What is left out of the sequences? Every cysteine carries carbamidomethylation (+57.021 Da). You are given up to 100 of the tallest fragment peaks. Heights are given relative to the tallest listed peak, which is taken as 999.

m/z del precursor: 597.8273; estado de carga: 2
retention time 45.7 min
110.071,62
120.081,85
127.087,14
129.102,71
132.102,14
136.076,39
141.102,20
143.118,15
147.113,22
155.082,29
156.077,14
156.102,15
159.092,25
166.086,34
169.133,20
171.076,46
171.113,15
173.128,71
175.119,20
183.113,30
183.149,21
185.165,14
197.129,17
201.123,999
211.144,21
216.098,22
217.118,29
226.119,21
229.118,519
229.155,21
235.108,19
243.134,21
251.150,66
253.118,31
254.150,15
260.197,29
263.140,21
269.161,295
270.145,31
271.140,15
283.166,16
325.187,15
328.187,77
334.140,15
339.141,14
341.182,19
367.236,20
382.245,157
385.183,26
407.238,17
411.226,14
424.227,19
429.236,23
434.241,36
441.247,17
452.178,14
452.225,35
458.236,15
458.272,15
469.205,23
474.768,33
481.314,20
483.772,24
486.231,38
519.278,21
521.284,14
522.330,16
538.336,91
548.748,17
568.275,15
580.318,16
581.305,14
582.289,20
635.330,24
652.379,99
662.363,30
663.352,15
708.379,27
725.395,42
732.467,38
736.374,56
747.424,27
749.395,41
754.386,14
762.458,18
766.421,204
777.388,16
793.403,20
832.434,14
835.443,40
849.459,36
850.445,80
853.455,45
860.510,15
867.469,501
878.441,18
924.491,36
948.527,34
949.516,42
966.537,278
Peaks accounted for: 132.102 y1 +L, 269.161 y2 +H, 382.245 y3 +I, 481.314 y4 +V, 538.336 y5 +G, 652.379 y6 +N, 766.421 y7 +N, 867.469 y8 +T, 434.241 y8²⁺, 966.537 y9 +V, 483.772 y9²⁺, 229.118 b2 +DI, 328.187 b3 +V, 429.236 b4 +T, 251.150 y2-H2O, 749.395 y7-NH3, 849.459 y8-H2O, 850.445 y8-NH3, 948.527 y9-H2O, 949.516 y9-NH3, 474.768 y9-H2O²⁺, 411.226 b4-H2O, 201.123 a2, 216.098 internal TN, 271.140 internal NGV, 385.183 internal NNGV, 407.238 internal GVIH, 110.071 immonium H
Peptide: DIVTNNGVIHL
Estimated probability: 99%
Alternatives: -
Chemical formula: C52H87N15O17 | Monoisotopic mass: 1193.6404 Da | Intensity explained: 68% | Backbone bonds with an ion: 9 of 10 | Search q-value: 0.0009 | Taxon: Homo sapiens | Neutral mass: 1193.640 Da | Termini: one end was not made by the enzyme | Order not fixed by the main ion series: D1-I2

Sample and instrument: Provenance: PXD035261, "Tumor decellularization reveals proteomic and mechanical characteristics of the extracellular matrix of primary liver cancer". Organism of origin: Homo sapiens. Proteins were digested with trypsin. Fragmentation: HCD; instrument: Orbitrap Fusion Lumos.